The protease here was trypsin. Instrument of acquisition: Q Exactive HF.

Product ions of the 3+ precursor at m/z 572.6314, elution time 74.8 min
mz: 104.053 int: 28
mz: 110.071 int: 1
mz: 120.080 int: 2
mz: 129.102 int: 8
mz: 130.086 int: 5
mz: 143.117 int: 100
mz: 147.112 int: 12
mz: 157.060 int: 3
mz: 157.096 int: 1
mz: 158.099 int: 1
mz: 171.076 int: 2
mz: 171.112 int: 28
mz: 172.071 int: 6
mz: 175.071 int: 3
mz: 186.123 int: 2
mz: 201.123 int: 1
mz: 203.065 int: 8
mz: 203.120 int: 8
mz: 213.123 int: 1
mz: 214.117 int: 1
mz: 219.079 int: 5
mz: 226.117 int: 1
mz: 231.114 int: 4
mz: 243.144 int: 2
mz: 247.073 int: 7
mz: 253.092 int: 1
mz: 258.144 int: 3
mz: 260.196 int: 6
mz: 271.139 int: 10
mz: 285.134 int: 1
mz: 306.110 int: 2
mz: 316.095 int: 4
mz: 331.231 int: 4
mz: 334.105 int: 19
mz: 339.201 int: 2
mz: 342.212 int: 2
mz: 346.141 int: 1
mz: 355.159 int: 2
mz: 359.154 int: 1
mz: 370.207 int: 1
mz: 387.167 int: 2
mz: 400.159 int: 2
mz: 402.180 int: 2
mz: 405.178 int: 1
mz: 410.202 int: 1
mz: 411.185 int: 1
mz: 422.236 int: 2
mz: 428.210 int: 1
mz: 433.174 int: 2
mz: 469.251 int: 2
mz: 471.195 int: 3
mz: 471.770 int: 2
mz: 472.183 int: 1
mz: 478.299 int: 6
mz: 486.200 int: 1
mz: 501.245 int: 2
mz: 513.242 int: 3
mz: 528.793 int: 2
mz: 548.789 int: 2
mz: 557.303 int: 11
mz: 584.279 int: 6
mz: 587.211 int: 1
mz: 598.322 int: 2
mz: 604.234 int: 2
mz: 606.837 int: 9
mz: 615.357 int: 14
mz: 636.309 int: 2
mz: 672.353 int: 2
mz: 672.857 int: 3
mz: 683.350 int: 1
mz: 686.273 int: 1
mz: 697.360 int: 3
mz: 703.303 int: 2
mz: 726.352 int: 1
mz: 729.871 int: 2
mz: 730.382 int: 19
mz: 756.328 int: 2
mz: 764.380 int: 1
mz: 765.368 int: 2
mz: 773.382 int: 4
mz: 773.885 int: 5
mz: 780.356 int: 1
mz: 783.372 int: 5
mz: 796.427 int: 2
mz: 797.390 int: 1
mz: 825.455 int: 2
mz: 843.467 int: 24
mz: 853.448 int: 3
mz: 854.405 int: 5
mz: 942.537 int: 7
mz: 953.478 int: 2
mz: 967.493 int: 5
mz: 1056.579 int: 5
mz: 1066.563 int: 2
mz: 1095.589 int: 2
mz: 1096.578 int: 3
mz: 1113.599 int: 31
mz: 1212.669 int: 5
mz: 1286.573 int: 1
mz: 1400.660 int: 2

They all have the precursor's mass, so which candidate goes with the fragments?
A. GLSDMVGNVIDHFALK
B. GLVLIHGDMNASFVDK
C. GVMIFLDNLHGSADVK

A, peptide GLSDMVGNVIDHFALK. The number of matched b and y ions is 21 for A, 3 for B and 2 for C.

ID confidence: 99%
Fragment matches:
104.053 imm M
110.071 imm H
120.080 imm F
129.102 y(1)-H2O
130.086 y(1)-NH3
143.117 a(2)
147.112 y(1)
157.096 int(VG)
171.112 b(2)
172.071 int(GN)
175.071 int(SD-CO)
186.123 int(NV-CO)
201.123 int(LS)
203.065 int(SD)
203.120 int(MV-CO)
214.117 int(NV)
219.079 int(DM-CO)
231.114 int(MV)
247.073 int(DM)
253.092 int(DH)
258.144 b(3)
260.196 y(2)
271.139 int(VGN)
285.134 int(HF)
316.095 int(SDM-H2O)
331.231 y(3)
334.105 int(SDM)
346.141 int(DMV)
355.159 b(4)-H2O
370.207 int(VGNV)
400.159 int(DHF)
402.180 int(MVGN)
422.236 y(7)(2+)
433.174 int(SDMV)
469.251 int(HFAL)
471.195 int(DHFA)
471.770 y(8)(2+)
478.299 y(4)
486.200 b(5)-H2O
513.242 int(IDHF)
528.793 y(9)(2+)
548.789 y(10)-NH3(2+)
557.303 y(10)(2+)
598.322 y(11)-NH3(2+)
606.837 y(11)(2+)
615.357 y(5)
672.353 y(12)(2+)
672.857 y(12)(2+) M+1
729.871 y(13)(2+)
730.382 y(6)
756.328 b(8)-H2O
764.380 y(14)-H2O(2+)
773.382 y(14)(2+)
773.885 y(14)(2+) M+1
825.455 y(7)-H2O
843.467 y(7)
942.537 y(8)
1056.579 y(9)
1095.589 y(10)-H2O
1096.578 y(10)-NH3
1113.599 y(10)
1212.669 y(11)